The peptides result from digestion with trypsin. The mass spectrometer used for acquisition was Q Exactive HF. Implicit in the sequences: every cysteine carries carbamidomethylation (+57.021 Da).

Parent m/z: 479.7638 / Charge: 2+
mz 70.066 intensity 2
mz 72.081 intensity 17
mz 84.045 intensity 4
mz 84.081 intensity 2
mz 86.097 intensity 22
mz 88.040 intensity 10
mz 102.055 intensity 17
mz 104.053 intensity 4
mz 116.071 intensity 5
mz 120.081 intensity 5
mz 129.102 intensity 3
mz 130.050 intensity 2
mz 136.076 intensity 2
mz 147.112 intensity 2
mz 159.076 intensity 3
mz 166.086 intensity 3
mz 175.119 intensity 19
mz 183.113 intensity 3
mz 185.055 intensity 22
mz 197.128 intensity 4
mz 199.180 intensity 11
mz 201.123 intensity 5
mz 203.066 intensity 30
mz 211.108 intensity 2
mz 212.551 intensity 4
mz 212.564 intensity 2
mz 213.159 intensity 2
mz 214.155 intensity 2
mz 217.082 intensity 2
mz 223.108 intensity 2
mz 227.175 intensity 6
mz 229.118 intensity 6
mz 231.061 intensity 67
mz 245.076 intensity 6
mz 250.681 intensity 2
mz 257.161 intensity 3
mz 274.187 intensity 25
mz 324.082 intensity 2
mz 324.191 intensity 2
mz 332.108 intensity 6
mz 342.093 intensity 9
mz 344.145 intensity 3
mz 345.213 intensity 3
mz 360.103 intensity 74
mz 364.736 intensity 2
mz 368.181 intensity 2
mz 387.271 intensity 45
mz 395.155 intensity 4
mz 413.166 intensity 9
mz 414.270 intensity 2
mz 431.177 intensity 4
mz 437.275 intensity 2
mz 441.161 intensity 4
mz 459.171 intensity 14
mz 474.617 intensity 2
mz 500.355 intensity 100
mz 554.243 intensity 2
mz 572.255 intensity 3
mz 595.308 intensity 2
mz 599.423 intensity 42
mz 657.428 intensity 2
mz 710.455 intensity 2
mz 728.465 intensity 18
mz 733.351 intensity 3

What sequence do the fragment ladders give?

Precursor neutral mass is 957.513 Da (m/z 479.7638, charge state 2+).

In the y series, reading runs from the C-terminus and begins at water plus a proton (19.018):
y1 175.119: +156.101 = R
y2 274.187: +99.068 = V
y3 387.271: +113.084 = L/I
y4 500.355: +113.084 = L/I
y5 599.423: +99.068 = V
y6 728.465: +129.042 = E
MH+ exceeds the last y ion by 230.06, corresponding to perhaps D + D

Start at 1.007 (a proton) and follow the b series from the N-terminus:
b2 231.061: +230.054 = perhaps D + D
b3 360.103: +129.042 = E
b4 459.171: +99.068 = V
b5 572.255: +113.084 = L/I
Last b ion to whole peptide (MH+, less water): 368.25 = unidentified residues

So far the sequence reads (230.054 Da)EVLLVR, with masses in place of the unread parts. Mass does not tell L from I, so L stands for either.

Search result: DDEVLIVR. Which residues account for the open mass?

- DD: calculated 230.054, observed 230.054
Its calculated mass is 957.513 Da, and the precursor gives 957.513.

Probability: 99%
Assigned peaks:
- 72.081: V immonium
- 84.045: E-H2O immonium
- 86.097: L/I immonium
- 88.040: a1
- 102.055: E immonium
- 175.119: y1
- 199.180: internal LI-CO
- 201.123: internal EV-CO
- 203.066: a2
- 211.108: internal EV-H2O
- 213.159: internal VL
- 217.082: internal DE-CO
- 227.175: internal LI
- 229.118: internal EV
- 231.061: b2
- 245.076: internal DE
- 250.681: y4^2
- 257.161: y2-NH3
- 274.187: y2
- 332.108: a3
- 342.093: b3-H2O
- 344.145: internal DEV
- 360.103: b3
- 364.736: y6^2
- 387.271: y3
- 431.177: a4
- 441.161: b4-H2O
- 459.171: b4
- 500.355: y4
- 554.243: b5-H2O
- 572.255: b5
- 599.423: y5
- 710.455: y6-H2O
- 728.465: y6